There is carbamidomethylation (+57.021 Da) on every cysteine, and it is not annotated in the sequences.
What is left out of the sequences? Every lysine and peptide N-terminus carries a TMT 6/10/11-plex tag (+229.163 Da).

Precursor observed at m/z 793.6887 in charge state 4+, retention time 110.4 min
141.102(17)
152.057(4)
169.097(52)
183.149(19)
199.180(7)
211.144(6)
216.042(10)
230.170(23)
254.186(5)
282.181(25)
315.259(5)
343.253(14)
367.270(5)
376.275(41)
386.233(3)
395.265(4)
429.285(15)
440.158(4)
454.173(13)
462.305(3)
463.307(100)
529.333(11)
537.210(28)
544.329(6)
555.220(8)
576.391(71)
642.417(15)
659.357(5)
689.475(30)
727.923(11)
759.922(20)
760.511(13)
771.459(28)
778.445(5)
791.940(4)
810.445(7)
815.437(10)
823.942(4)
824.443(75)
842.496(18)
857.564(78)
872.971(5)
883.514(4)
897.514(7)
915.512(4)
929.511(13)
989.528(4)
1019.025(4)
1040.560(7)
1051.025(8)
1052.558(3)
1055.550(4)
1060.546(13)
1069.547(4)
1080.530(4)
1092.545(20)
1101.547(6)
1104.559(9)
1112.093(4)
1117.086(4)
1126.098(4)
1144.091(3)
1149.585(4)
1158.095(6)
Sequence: LWLEAM(+15.99)DGKEPIY(+79.97)TLPAIISK
Confidence: 99%
PTMs: oxidation on M6 and phosphorylation on Y13
Calculated mass: 3170.7311 Da
Matched intensity: 84%
Bond coverage: 19 of 20
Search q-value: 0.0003
From protein: Rho GTPase-activating protein 42 (ARHGAP42, A6NI28)
Residues: 364-384
Species: Homo sapiens
Precursor neutral mass: 3170.726 Da
Order not shown by the fragments: G8-K9
Peak assignments: 376.275 y1, 463.307 y2, 576.391 y3, 689.475 y4, 760.511 y5, 857.564 y6, 429.285 y6++, 343.253 b1, 529.333 b2, 642.417 b3, 771.459 b4, 842.496 b5, 989.528 b6, 1104.559 b7, 759.922 b9++, 824.443 b10++, 872.971 b11++, 929.511 b12++, 1051.025 b13++, 1101.547 b14++, 1158.095 b15++, 1040.560 b7-CH4SO, 815.437 b10-H2O++, 1092.545 b14-H2O++, 1149.585 b15-NH3++, 315.259 a1, 141.102 internal PA-CO, 169.097 internal PA, 183.149 internal PI-CO, 211.144 internal PI, 282.181 internal LPA, 395.265 internal LPAI, 454.173 internal PIY(+79.97), 544.329 internal GKE, 555.220 internal PIY(+79.97)T, 659.357 internal DGKE, 216.042 imm. Y(ph), 230.170 tag ion

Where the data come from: The sample material stems from Homo sapiens. Experimental condition: strain: patient-derived xenograft line GBM84; material: glioblastoma xenograft tumour tissue; health: glioblastoma; method: TMT6plex labelling. Enzyme used for proteolysis: trypsin. The experiment used HCD for fragmentation.